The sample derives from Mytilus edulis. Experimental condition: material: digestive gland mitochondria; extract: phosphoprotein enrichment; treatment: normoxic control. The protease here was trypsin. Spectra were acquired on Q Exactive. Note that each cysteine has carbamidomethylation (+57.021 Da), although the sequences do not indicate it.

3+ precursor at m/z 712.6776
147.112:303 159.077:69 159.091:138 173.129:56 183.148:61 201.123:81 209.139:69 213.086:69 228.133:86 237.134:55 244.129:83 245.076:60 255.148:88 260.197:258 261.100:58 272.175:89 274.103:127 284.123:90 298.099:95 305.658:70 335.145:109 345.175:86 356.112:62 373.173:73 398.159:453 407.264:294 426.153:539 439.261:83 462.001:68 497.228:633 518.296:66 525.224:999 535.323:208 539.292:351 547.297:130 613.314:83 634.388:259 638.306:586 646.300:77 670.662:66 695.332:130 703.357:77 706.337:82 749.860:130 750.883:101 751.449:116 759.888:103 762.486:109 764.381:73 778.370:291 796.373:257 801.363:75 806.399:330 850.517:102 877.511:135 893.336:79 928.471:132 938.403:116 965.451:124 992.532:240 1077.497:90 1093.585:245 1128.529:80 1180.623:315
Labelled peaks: [(147.112, "y1 +K"), (260.197, "y2 +L"), (407.264, "y3 +F"), (535.323, "y4 +Q"), (634.388, "y5 +V"), (762.486, "y6 +K"), (877.511, "y7 +D"), (439.261, "y7^2+"), (992.532, "y8 +D"), (1093.585, "y9 +T"), (547.297, "y9^2+"), (1180.623, "y10 +S"), (749.860, "y13^2+ +GTC"), (806.399, "y14^2+ +I"), (426.153, "b4"), (525.224, "b5 +V"), (638.306, "b6 +I"), (695.332, "b7 +G"), (796.373, "b8 +T"), (801.363, "b15^2+"), (518.296, "y4-NH3"), (778.370, "b8-H2O"), (938.403, "b9-H2O"), (261.100, "a3"), (398.159, "a4"), (497.228, "a5"), (159.077, "GT internal"), (209.139, "HV-CO internal"), (228.133, "VQ internal"), (237.134, "HV internal"), (244.129, "DK internal")]
What it could be:
1) AGCHVIGTCSTDDKVQFLK: near certain
Modified residues: only the fixed ones
Chemical formula: C90H146N26O30S2
Monoisotopic mass: 2135.0140 Da
Backbone bonds with an ion: 15 of 18
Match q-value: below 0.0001
From protein: PTGR3 (MEDL_757, A0A8S3PQQ4)
Residues the ladder does not order: A1-H4